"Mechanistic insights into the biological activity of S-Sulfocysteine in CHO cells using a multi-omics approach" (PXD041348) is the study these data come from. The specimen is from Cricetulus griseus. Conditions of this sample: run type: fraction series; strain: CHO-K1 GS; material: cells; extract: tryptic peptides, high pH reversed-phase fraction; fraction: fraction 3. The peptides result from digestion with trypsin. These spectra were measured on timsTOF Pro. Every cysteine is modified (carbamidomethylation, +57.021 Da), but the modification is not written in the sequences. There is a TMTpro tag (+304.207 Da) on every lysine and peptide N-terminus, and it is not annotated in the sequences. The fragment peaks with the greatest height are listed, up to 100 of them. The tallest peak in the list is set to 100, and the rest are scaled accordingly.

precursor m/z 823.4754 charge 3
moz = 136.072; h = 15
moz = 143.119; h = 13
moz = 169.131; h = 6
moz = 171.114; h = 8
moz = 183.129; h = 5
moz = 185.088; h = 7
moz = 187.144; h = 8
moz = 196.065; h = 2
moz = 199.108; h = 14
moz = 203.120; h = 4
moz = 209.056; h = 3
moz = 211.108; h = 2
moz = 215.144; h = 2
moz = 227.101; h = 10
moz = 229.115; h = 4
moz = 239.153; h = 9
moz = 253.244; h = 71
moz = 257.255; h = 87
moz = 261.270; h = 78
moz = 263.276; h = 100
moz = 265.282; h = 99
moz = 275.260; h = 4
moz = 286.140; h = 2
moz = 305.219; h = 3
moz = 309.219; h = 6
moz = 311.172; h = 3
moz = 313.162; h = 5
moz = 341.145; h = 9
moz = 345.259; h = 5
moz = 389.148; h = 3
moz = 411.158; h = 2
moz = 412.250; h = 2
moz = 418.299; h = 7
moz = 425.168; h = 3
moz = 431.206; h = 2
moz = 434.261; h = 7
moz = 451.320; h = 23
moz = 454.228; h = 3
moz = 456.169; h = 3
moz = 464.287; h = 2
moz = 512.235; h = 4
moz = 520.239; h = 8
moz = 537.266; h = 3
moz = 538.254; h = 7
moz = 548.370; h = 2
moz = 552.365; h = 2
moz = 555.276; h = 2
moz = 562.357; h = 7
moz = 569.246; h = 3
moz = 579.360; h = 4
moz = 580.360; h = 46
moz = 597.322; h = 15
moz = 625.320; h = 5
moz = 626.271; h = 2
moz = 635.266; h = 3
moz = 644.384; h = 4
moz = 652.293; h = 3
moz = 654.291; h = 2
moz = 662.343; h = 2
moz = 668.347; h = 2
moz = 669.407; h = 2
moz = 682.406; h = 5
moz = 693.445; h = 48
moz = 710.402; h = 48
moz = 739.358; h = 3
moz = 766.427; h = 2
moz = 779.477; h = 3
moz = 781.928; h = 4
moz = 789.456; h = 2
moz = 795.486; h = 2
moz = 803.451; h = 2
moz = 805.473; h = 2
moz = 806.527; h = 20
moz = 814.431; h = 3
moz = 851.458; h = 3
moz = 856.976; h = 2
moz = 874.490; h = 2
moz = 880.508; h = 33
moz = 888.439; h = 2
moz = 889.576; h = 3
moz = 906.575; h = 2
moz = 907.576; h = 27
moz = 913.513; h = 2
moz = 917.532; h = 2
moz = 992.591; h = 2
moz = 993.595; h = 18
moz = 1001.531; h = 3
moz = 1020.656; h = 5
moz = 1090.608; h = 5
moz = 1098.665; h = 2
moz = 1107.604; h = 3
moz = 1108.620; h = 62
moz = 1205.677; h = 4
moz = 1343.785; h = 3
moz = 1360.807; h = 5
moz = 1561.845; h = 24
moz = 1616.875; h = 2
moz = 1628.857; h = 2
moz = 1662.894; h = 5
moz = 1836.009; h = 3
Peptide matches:
* EYLIGLDPENLTLLEK	high, 99%
Calculated mass: 2467.4071 Da | Error: -1.1 ppm | Explained intensity: 38% | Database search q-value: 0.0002 | Neutral mass: 2467.404 Da
Identified fragments: [(451.32, "y1+"), (580.36, "y2+"), (693.45, "y3+"), (806.53, "y4+"), (907.58, "y5+"), (1020.66, "y6+"), (1360.81, "y9+"), (434.26, "b1+"), (597.32, "b2+"), (710.40, "b3+"), (880.51, "b5+"), (993.60, "b6+"), (1108.62, "b7+"), (1205.68, "b8+"), (1561.85, "b11+"), (1662.89, "b12+"), (562.36, "y2-H2O+"), (889.58, "y5-H2O+"), (1343.79, "y9-NH3+"), (805.47, "b4-H2O+"), (1090.61, "b7-H2O+"), (682.41, "a3+"), (286.14, "int GLD"), (341.15, "int PEN"), (454.23, "int PENL"), (456.17, "int DPEN"), (555.28, "int PENLT")]